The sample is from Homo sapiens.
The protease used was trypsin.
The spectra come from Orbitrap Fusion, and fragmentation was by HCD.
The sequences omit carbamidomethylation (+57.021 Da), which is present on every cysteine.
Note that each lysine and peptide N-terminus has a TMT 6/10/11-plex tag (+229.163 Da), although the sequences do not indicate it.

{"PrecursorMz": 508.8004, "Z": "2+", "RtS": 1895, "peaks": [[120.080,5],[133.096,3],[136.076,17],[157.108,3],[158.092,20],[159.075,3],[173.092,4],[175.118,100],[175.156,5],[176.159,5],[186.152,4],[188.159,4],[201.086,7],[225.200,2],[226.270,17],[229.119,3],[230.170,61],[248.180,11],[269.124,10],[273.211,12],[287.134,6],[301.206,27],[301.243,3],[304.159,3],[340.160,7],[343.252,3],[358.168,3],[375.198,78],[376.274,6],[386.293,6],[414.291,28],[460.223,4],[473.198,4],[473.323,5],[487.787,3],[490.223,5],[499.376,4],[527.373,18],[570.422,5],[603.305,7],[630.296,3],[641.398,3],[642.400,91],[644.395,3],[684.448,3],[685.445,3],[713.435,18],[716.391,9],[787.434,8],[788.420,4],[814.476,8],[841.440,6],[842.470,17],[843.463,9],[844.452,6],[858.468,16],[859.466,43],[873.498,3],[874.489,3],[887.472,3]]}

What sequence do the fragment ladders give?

Precursor m/z 508.8004, charge 2+, neutral mass 1015.586 Da.

y ions, from the C-terminus, starting at water plus a proton (19.018):
y1 175.118: +156.100 = R
y2 304.159: +129.041 = E
y3 375.198: +71.039 = A
y4 490.223: +115.025 = D
y5 603.305: +113.082 = L/I
y6 716.391: +113.086 = L/I
The last y ion falls 300.20 short of MH+, which corresponds to A with the terminal +229.16

From the N-terminus, the b series, with one proton (1.007) as its origin:
b1 301.206: +300.199 = A with the terminal +229.16
b2 414.291: +113.085 = L/I
b3 527.373: +113.082 = L/I
b4 642.400: +115.027 = D
b5 713.435: +71.035 = A
b6 842.470: +129.035 = E
The whole peptide (MH+ - H2O) lies 156.11 above the last b ion, matching R

Matched to ALLDAER, 1015.586 Da calc. Telling L from I takes more than these masses.

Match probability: 99%
Fragment annotation:
157.108,y1-H2O+
158.092,y1-NH3+
173.092,internal AE-CO
175.118,y1+
201.086,internal AE
229.119,internal LD
230.170,intact tag
273.211,a1+
287.134,y2-NH3+
301.206,b1+
304.159,y2+
358.168,y3-NH3+
375.198,y3+
386.293,a2+
414.291,b2+
473.198,y4-NH3+
490.223,y4+
499.376,a3+
527.373,b3+
603.305,y5+
642.400,b4+
685.445,a5+
713.435,b5+
716.391,y6+
842.470,b6+